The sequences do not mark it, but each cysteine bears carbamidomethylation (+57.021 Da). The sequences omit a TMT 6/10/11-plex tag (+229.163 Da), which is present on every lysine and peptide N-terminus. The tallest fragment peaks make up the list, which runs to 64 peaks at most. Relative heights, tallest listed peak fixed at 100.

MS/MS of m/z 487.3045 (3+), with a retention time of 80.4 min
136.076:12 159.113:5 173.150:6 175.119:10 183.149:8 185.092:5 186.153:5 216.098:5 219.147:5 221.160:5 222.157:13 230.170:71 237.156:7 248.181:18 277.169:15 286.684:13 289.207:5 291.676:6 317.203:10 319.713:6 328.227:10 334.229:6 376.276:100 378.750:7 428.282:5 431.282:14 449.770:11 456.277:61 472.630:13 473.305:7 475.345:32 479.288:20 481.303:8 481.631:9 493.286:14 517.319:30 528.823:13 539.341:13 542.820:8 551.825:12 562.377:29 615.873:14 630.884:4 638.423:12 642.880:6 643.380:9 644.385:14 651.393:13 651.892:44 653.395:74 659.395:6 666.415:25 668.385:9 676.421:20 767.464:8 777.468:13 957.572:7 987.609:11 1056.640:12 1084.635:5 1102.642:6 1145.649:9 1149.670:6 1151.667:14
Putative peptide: SRPLTNSVK, probability 0.99
PTMs: only the fixed ones; Calculated monoisotopic mass: 1458.8924 Da; Matched intensity: 50%; Organism: Homo sapiens; Order taken from the database: P3-L4
Fragment matches:
216.098: TN internal
230.170: whole tag
237.156: b2++
277.169: b3-NH3++
289.207: a1
317.203: b1
376.276: y1
449.770: b6++
456.277: b2-NH3
473.305: b2
475.345: y2
481.303: parent-H2O+++
481.631: parent-NH3+++
493.286: b7++
542.820: b8++
562.377: y3
659.395: y4-NH3
666.415: b4-NH3
676.421: y4
767.464: b5-NH3
777.468: y5
987.609: y7
1056.640: a8
1084.635: b8

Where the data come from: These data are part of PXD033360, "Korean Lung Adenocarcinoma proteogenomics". Taxonomy: Homo sapiens. Recorded for this sample: material: lung tissue; clinical group: never-smoker lung adenocarcinoma without EGFR or ALK alteration; extract: tryptic peptides, high-pH reversed-phase fraction, global proteome; fraction: 10. The proteins had been digested by trypsin. Precursors were fragmented using HCD; instrument: Q Exactive.